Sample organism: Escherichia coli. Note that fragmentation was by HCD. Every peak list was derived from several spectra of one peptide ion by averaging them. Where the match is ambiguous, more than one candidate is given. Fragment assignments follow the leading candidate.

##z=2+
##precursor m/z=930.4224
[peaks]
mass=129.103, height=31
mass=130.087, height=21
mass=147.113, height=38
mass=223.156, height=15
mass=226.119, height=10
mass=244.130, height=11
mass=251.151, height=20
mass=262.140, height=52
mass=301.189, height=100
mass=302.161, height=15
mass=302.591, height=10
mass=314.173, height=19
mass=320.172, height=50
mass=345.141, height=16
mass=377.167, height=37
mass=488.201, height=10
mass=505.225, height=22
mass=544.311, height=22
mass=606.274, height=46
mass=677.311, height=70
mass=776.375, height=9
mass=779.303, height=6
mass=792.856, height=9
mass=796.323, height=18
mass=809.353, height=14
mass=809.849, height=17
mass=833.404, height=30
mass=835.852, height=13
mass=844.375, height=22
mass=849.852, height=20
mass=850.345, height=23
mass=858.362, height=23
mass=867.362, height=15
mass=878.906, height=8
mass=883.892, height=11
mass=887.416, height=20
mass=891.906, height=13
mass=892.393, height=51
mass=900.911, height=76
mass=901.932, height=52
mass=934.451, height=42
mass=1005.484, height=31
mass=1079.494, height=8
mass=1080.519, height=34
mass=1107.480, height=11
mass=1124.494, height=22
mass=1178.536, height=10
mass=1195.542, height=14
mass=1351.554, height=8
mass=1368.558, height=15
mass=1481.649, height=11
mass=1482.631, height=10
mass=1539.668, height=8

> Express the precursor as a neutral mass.
With 1.00728 as the proton mass, (m/z − 1.00728) × 2 = 1858.830 Da.

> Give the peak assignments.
[(129.103, "y1-H2O"), (130.087, "y1-NH3"), (147.113, "y1"), (244.130, "y2-H2O"), (262.140, "y2"), (345.141, "int. TQD"), (377.167, "y3"), (488.201, "y4-NH3"), (505.225, "y4"), (606.274, "y5"), (677.311, "y6"), (776.375, "y7"), (833.404, "y8"), (934.451, "y9"), (1005.484, "y10")]

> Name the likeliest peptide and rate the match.
* IC(+57.02)HLNNCATGVATQDDK (confidence 99%)

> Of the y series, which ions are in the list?
y1, y2, y3, y4, y5, y6, y7, y8, y9 and y10.

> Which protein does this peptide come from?
Glutamate synthase [NADPH] large chain (gltB, P09831), residues 1107 to 1123.

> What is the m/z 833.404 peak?
m/z 833.404: y8, the last 8 residues (GVATQDDK), charge 1+.